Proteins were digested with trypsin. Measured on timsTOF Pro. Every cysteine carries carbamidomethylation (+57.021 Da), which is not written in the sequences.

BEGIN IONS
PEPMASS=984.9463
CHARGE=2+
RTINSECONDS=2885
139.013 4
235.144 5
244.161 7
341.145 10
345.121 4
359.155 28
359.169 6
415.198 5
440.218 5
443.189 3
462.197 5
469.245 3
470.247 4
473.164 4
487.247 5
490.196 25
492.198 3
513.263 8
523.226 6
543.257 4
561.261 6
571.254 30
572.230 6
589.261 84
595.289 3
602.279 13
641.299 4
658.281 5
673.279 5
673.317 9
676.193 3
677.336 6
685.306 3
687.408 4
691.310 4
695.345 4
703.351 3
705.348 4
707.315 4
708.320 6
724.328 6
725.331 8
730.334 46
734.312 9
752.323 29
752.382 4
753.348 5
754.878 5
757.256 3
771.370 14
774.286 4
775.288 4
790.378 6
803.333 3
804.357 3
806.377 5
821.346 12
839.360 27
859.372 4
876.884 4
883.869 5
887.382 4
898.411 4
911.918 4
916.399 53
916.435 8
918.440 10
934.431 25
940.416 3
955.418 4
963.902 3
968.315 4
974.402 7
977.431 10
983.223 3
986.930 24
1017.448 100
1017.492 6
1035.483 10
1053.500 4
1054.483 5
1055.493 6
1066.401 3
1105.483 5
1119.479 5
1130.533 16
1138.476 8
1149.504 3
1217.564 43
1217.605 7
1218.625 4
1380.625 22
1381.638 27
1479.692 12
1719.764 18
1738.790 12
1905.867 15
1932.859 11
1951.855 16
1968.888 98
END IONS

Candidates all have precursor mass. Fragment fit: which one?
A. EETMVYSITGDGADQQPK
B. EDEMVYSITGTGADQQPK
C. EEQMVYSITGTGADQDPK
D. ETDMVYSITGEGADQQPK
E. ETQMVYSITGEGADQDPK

Option E. Compare the matched b and y ions: 2 for A, 1 for B, 6 for C, 2 for D and 19 for E.

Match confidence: near certain
Ion assignments: 1017.448 (y10), 1968.888 (precursor), 589.261 (b5), 916.399 (y9), 730.334 (y7), 1217.564 (y12), 571.254 (b5-H2O), 752.323 (b6), 359.155 (b3), 1381.638 (y13 13C), 839.360 (b7), 934.431 (b8-H2O), 490.196 (b4), 1380.625 (y13), 1130.533 (y11), 602.279 (y5), 821.346 (b7-H2O), 1738.790 (y16), 1479.692 (y14), 341.145 (b3-H2O), 1035.483 (b9-H2O), 673.317 (y6), 734.312 (b6-H2O), 244.161 (y2), 724.328 (a6), 572.230 (b5-NH3), 487.247 (y4), 462.197 (a4), 1053.500 (b9), 859.372 (y8), 473.164 (b4-NH3), 911.918 (y17-NH3++), 469.245 (y4-H2O)